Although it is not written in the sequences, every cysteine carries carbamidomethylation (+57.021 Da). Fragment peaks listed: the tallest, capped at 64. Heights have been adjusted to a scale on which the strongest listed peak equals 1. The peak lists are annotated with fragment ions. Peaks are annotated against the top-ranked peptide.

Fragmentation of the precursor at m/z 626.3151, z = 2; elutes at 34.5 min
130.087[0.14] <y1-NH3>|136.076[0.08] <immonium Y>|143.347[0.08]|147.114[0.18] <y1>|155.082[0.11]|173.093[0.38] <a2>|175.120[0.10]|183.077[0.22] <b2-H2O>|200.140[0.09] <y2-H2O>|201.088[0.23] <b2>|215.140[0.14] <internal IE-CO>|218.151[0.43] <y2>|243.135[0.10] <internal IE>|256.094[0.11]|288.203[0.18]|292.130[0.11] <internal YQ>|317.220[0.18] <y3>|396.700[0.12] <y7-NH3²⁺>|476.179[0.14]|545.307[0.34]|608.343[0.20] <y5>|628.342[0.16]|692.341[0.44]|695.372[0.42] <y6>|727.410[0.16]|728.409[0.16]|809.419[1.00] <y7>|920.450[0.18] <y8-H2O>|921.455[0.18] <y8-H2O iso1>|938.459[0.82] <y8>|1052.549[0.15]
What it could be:
1. EAIENSYQVAK (very strong)
Modifications: none; Formula: C54H86N14O20; Theoretical neutral mass: 1250.6143 Da; Precursor mass error: +1.1 ppm; Matched intensity: 71%; Backbone bonds with an ion: 8 of 10; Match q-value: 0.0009; Organism: Mus musculus; Precursor neutral mass: 1250.616 Da

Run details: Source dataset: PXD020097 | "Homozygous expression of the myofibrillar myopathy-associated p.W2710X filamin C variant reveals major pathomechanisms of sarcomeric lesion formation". The sample derives from Mus musculus. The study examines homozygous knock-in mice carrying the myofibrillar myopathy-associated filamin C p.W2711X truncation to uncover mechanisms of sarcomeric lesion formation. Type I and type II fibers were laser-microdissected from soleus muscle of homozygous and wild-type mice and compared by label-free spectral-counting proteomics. The sample: material: soleus muscle fiber sarcoplasm, laser-microdissected; extract: tryptic digest. The protease here was trypsin. Acquisition was done on Q Exactive.